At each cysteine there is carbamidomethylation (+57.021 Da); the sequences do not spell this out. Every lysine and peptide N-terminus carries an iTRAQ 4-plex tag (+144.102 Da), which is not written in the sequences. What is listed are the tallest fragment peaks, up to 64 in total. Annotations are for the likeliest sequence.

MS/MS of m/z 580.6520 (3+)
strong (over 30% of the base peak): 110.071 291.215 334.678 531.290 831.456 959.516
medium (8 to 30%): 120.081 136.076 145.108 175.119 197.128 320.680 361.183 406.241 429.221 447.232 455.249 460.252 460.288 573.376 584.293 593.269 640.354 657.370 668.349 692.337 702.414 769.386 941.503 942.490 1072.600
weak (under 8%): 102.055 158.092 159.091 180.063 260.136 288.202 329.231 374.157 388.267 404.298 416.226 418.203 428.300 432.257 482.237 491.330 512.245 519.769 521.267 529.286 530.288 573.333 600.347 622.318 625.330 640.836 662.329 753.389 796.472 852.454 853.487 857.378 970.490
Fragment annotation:
m/z 175.119: y1 +R
m/z 288.202: y2 +L
m/z 460.288: y4 +AT
m/z 573.376: y5 +L
m/z 702.414: y6 +E
m/z 831.456: y7 +E
m/z 959.516: y8 +Q
m/z 1072.600: y9 +I
m/z 260.136: b1 +D
m/z 361.183: b2 +T
m/z 460.252: b3 +V
m/z 531.290: b4 +A
m/z 668.349: b5 +H
m/z 334.678: b5^2
m/z 455.249: b7^2 +IQ
m/z 519.769: b8^2 +E
m/z 584.293: b9^2 +E
m/z 640.836: b10^2 +L
m/z 158.092: y1-NH3
m/z 941.503: y8-H2O
m/z 942.490: y8-NH3
m/z 432.257: a3
m/z 640.354: a5
m/z 102.055: Imm-E
m/z 110.071: Imm-H
m/z 145.108: cleaved tag
Potential peptides:
  DTVAHIQEELATLR (prob. 99%)
Modifications: only the fixed ones
Monoisotopic mass: 1738.9335 Da
Mass error: +0.4 ppm
Share of listed intensity explained: 62%
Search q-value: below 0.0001
Measured neutral mass: 1738.934 Da
Order not fixed by the main ion series: A11-T12

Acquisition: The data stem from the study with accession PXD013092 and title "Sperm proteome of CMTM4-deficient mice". The sample analysed here came from Mus musculus. Conditions of this sample: material: sperm; itraq mix: Cmtm4 knockout and wild type. The protein sample was treated with trypsin for digestion. Recorded on Q Exactive.